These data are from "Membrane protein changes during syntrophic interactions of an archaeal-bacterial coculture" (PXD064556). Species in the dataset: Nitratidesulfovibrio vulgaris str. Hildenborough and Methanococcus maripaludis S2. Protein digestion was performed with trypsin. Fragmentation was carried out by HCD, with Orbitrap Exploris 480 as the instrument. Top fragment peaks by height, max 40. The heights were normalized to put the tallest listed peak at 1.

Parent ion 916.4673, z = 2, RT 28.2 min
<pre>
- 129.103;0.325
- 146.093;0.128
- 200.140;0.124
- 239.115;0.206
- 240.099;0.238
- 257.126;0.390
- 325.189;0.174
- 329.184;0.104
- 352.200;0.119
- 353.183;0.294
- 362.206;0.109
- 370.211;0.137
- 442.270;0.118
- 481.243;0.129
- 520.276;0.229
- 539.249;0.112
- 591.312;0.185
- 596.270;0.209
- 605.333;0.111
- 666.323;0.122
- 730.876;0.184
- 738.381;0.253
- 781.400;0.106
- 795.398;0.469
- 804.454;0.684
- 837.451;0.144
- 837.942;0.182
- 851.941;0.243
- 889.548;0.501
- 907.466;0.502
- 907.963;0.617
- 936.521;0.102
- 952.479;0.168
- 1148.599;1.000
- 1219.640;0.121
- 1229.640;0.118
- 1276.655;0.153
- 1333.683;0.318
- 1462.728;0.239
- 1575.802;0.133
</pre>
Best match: QQIEGGAPVDVFASASQK
Confidence in the match: 0.99
Modified residues: none; Monoisotopic mass: 1830.9112 Da; Error: +4.8 ppm; Matched intensity: 68%; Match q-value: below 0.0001; Neutral mass: 1830.920 Da
Interpreted peaks:
129.10 → y_1-H2O
239.12 → b_2-H2O
240.10 → b_2-NH3
257.13 → b_2
325.19 → int GAPV
352.20 → b_3-H2O
353.18 → b_3-NH3
362.21 → y_3
370.21 → b_3
481.24 → b_4-H2O
520.28 → y_5
539.25 → b_5-NH3
591.31 → y_6
596.27 → b_6-NH3
666.32 → b_7-H2O
738.38 → y_7
837.45 → y_8
907.47 → precursor-H2O++
907.96 → precursor-NH3++
952.48 → y_9
1148.60 → y_11
1219.64 → y_12
1276.66 → y_13
1333.68 → y_14
1462.73 → y_15
1575.80 → y_16